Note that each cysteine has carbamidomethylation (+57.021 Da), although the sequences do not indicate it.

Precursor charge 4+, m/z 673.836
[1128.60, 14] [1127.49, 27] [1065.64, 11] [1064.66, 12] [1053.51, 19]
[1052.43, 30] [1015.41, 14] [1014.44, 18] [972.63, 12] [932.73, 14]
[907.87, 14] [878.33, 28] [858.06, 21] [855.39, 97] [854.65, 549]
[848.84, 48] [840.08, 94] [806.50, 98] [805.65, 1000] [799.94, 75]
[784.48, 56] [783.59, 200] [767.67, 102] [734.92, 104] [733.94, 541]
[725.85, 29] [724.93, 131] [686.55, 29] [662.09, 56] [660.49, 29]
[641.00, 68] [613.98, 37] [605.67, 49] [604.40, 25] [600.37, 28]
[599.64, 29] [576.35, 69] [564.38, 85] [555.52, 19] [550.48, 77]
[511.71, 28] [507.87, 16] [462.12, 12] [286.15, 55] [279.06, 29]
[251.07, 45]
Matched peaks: [(286.15, "y2"), (511.71, "y8 2+"), (576.35, "y9 2+"), (641.00, "y10 2+"), (733.94, "y12 2+"), (783.59, "y13 2+"), (840.08, "y14 2+"), (686.55, "y17 3+"), (767.67, "y19 3+"), (805.65, "y20 3+"), (854.65, "y21 3+"), (279.06, "b2"), (878.33, "b7"), (1014.44, "b8"), (1127.49, "b9"), (564.38, "b9 2+"), (613.98, "b10 2+"), (660.49, "y11-H2O 2+"), (251.07, "a2"), (724.93, "y18 3+ or y12-H2O 2+"), (1015.41, "b8 iso1"), (1128.60, "b9 iso1")]
Possible peptides:
* MFNQDIEK[Label:13C(6)15N(2)]LVEGEEVVR[Label:13C(6)15N(4)]ENETR[Label:13C(6)15N(4)] (0.99)
PTMs: a heavy SILAC label on K8, a heavy SILAC label on R17 and a heavy SILAC label on R22 | Chemical formula: C94[13C]18H182N22[15N]10O41S | Bond coverage: 12 of 21 | Protein: Interferon-induced GTP-binding protein Mx2 (MX2, P20592) | Residues: 428-449

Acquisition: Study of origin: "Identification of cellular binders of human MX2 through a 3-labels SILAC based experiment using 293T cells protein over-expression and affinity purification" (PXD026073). Sampled organism(s): Homo sapiens. Experimental condition: strain: 293T; material: cell lysate; extract: streptavidin affinity purification. Digestion: trypsin. The instrument in this experiment was LTQ Orbitrap Velos. Fragment tolerance: 0.5 m/z.